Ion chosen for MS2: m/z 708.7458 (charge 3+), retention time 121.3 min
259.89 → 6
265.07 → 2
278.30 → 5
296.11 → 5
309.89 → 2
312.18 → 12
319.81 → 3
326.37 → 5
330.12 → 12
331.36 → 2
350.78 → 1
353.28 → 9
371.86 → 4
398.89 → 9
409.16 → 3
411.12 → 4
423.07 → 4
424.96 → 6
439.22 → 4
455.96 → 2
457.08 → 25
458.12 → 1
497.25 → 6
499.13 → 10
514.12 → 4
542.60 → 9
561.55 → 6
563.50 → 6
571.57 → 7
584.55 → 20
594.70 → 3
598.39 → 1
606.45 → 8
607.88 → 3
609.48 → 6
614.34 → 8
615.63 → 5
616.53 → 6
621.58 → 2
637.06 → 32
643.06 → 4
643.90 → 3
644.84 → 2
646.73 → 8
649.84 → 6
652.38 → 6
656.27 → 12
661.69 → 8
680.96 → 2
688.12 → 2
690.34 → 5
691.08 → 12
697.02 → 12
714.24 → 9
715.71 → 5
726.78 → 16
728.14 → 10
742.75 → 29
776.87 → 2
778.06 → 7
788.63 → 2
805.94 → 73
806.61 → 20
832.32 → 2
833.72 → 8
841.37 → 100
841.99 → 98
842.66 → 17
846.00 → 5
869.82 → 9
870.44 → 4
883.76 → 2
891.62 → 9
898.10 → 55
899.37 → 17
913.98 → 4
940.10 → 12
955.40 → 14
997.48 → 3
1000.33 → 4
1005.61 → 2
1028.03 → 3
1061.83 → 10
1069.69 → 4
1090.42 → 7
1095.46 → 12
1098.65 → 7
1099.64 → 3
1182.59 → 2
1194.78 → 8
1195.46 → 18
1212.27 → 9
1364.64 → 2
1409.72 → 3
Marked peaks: 614.34 -> y6 | 742.75 -> y7 +K | 371.86 -> y7^2+ | 457.08 -> y9^2+ +AV | 1098.65 -> y11 +AD | 606.45 -> y12^2+ +L | 728.14 -> y14^2+ +DK | 841.99 -> y17^2+ +AGV | 898.10 -> y18^2+ +I | 637.06 -> y19^3+ +L | 330.12 -> b3 +ESL | 661.69 -> y13-18^2+ | 312.18 -> b3-18 | 652.38 -> b7-18 | 805.94 -> y16^2+ or b16^2+ | 1194.78 -> b12-18 or y12-17 | 1099.64 -> y11 M+1
Putative IDs:
1. ESLIAGVDKLADAVKVTLGPK | firm
Modifications: none | Theoretical neutral mass: 2123.2202 Da | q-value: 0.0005 | From protein: Chaperonin GroEL (groL, A0A4P9CBZ7) | Protein positions: 13-33 | Residues the ladder does not order: E1-S2, A5-V7, D8-K9, A11-D12, A13-V14, V16-K21

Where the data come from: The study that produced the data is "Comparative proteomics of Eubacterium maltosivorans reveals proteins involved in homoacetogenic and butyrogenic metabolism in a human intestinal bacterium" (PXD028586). Organism of origin: Eubacterium maltosivorans. Eubacterium maltosivorans, a human intestinal acetogen, was grown on lactate plus acetate, on H2/CO2, or on glucose to find proteins involved in lactate use and in the Wood-Ljungdahl pathway. Cell proteomes from each growth condition (three biological replicates each) were compared. Sample details: material: cells; time: late exponential phase. The digest was prepared with trypsin. Recorded with CID fragmentation (instrument: LTQ Orbitrap). Fragment m/z values are accurate only to about 0.5.